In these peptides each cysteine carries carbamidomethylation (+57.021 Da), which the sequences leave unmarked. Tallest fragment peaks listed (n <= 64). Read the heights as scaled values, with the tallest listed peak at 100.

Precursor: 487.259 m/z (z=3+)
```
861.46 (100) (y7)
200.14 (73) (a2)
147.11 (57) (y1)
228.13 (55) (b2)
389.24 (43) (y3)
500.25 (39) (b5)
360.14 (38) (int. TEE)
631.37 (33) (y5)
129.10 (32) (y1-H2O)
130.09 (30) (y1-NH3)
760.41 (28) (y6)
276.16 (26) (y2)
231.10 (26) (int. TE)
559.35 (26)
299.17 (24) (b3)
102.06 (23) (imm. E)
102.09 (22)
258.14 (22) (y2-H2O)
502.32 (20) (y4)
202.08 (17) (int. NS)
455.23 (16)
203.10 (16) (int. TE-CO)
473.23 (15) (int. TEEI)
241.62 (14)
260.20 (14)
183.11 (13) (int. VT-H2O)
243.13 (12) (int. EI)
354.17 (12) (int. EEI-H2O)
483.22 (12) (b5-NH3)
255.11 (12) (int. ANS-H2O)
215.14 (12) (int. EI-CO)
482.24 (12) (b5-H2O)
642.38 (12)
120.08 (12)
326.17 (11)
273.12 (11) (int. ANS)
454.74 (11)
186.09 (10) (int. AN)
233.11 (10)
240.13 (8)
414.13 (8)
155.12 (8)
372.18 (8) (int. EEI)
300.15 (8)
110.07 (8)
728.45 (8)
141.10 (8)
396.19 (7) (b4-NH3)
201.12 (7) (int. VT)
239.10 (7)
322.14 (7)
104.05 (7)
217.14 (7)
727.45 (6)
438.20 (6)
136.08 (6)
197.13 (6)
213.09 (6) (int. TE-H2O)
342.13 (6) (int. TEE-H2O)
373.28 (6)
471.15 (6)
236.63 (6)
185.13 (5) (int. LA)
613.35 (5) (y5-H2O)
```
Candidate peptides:
1. NLANSVTEEILEK (99%)
Mods: none
Chemical formula: C62H106N16O24
Theoretical neutral mass: 1458.7566 Da
Share of listed intensity explained: 76%
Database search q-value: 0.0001

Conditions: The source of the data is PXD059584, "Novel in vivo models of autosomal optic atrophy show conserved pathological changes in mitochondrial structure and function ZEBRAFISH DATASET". The biological source of the sample is Danio rerio. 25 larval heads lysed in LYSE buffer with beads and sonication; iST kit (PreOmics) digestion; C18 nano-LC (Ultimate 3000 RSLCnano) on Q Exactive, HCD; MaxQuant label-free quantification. The sample: material: larval heads. For digestion, trypsin was used. The mass spectrometer was Q Exactive. Fragment peaks have been charge-reduced to 1+ wherever their charge could be determined.